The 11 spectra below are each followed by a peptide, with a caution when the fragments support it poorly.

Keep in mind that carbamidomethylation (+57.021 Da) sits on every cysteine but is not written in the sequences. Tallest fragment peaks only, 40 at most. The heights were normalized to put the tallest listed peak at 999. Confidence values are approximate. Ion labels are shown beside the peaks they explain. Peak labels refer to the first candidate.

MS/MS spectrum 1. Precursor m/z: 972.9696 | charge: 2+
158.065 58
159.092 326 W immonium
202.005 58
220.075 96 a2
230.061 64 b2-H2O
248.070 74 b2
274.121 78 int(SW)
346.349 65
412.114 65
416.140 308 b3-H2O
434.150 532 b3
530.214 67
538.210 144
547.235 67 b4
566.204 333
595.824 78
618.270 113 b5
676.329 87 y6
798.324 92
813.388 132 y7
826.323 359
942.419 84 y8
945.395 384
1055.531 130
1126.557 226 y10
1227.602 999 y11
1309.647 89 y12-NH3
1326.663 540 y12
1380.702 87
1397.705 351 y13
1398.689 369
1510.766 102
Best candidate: CSWLAVTALEHSNEAQK isolated at M+1, probability 0.99
Calculated mass: 1942.9207 Da; Explained intensity: 64%; Stretches of unproven order: C1-S2, A8-L9, S12-K17

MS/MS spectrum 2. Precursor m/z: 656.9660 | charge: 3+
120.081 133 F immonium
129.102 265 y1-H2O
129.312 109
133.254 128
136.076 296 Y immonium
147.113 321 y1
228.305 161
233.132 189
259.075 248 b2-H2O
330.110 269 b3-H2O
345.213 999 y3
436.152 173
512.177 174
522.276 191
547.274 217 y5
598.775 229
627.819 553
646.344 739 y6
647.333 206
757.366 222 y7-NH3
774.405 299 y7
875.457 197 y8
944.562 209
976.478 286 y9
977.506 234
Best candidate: EM[Oxidation]AYFTTMTTQVSDPTK isolated at M+2, probability 0.90
Calculated mass: 1965.8700 Da; Explained intensity: 64%; Stretches of unproven order: E1-M8, S13-D14, P15-T16

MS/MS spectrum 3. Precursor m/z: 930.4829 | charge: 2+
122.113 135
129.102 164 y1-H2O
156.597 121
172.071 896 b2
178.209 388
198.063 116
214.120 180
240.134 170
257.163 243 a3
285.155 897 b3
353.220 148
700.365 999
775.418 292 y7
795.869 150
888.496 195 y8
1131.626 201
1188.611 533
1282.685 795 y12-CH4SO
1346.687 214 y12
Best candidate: GNIIDPM[Oxidation]DVIEGITLDK isolated at M+1, probability 0.80; else GNIIDP[Oxidation]MDVIEGITLDK isolated at M+1, probability 0.05; else something else, probability 0.15
The site of the modification is ambiguous.

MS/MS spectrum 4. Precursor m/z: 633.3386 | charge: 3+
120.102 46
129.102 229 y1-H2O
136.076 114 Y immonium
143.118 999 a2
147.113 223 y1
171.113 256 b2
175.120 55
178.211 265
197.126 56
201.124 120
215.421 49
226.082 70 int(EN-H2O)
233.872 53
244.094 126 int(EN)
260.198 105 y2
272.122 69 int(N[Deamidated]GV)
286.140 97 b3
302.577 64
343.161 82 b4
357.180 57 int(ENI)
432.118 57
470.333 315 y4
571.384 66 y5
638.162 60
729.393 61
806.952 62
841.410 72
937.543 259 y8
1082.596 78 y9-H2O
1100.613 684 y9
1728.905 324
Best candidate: GLN[Deamidated]GVENIYTQHTPLLK, probability 0.90
Calculated mass: 1896.9945 Da; Explained intensity: 74%; Stretches of unproven order: G1-L2, V5-I8, T10-H12, P14-L15

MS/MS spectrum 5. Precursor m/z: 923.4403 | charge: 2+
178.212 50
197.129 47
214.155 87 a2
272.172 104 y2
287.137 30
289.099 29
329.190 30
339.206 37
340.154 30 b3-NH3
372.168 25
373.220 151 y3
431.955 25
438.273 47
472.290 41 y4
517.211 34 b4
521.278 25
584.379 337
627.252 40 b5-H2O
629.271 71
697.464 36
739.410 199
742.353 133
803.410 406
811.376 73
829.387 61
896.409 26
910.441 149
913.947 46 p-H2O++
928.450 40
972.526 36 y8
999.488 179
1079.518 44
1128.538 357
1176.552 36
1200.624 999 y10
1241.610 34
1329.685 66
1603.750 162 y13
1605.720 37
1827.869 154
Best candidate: QLDCQPMNCLLVTPR isolated at M+1, probability 0.90
Calculated mass: 1843.8743 Da; Explained intensity: 38%; Stretches of unproven order: Q1-L2, D3-C4, P6-M7, N8-L11, P14-R15

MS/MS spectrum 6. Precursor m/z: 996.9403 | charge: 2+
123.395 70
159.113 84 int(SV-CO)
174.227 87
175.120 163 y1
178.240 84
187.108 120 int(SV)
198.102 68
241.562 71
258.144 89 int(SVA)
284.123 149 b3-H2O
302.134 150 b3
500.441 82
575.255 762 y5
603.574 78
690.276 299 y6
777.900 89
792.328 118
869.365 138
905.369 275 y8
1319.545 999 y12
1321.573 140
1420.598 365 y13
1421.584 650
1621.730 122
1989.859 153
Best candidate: DSVASLTGDELNTN[Deamidated]GNNDR, probability 0.90
Calculated mass: 1991.8668 Da; Explained intensity: 64%; Stretches of unproven order: D1-V3, A4-L6, G8-L11, N12-T13, G15-D18

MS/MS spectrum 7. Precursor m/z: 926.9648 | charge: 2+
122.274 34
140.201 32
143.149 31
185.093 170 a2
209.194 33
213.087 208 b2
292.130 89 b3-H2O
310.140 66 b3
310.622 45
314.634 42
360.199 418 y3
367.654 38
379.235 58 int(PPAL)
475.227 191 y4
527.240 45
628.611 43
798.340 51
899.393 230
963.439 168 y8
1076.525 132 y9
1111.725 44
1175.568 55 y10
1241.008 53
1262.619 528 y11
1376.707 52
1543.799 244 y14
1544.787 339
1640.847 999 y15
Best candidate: DPPPALSVINCTIN[Deamidated]GQR, probability 0.99
Calculated mass: 1851.9149 Da; Explained intensity: 75%; Stretches of unproven order: D1-P2, P4-L6, N10-I13, G15-R17

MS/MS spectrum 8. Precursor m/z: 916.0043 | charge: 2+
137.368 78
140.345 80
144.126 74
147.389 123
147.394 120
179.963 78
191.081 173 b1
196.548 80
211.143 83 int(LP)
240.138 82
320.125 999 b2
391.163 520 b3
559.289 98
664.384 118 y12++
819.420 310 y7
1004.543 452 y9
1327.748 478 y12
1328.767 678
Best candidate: [Carbamyl]-FEALPLIGKPEFALDK, probability 0.35; else something else, probability 0.65

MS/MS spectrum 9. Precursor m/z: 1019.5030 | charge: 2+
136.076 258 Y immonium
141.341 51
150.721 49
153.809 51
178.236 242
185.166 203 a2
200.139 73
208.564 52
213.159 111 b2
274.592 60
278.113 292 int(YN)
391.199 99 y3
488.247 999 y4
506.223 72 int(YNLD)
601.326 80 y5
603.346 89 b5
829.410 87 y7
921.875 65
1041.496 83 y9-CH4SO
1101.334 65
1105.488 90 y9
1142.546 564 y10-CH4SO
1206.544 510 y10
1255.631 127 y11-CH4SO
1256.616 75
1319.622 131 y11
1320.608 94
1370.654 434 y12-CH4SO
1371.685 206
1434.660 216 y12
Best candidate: VLYNLDITEM[Oxidation]NNLPSER isolated at M+1, probability 0.99
Calculated mass: 2035.9885 Da; Explained intensity: 80%; Stretches of unproven order: V1-L2, Y3-L5, E9-M10, S15-R17

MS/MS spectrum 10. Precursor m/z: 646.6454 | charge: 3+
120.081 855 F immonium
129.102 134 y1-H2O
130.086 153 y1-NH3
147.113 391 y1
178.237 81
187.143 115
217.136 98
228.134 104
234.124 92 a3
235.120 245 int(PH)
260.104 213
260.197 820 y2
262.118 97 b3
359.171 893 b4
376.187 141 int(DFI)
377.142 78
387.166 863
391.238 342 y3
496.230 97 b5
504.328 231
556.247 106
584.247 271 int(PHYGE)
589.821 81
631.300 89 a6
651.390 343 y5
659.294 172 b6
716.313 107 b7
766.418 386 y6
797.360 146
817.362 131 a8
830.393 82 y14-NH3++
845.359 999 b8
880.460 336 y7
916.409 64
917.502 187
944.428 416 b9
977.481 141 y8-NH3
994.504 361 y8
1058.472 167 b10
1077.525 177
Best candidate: GGFPHYGEVNNDFIMIK, probability 0.99
Calculated mass: 1936.9142 Da; Explained intensity: 76%; Stretches of unproven order: G1-F3, F13-I14

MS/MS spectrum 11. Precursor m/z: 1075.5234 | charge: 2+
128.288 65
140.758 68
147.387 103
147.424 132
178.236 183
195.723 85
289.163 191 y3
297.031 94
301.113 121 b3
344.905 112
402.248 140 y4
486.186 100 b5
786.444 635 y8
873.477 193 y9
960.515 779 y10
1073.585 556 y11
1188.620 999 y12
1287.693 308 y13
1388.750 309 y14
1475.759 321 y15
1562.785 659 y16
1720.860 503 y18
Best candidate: DANQGTSSTVDLSSPSTVLGGR isolated at M+1, probability 0.99
Calculated mass: 2148.0295 Da; Explained intensity: 87%; Stretches of unproven order: D1-N3, P15-V18, G20-R22

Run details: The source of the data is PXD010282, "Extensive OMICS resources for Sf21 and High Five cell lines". Organisms in this study: Spodoptera frugiperda and Trichoplusia ni. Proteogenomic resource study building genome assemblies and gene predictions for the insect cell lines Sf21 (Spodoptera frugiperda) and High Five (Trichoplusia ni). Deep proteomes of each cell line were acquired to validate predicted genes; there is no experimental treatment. Proteolytic enzyme: trypsin. Fragments with a clear isotope pattern were recalculated as singly charged ions.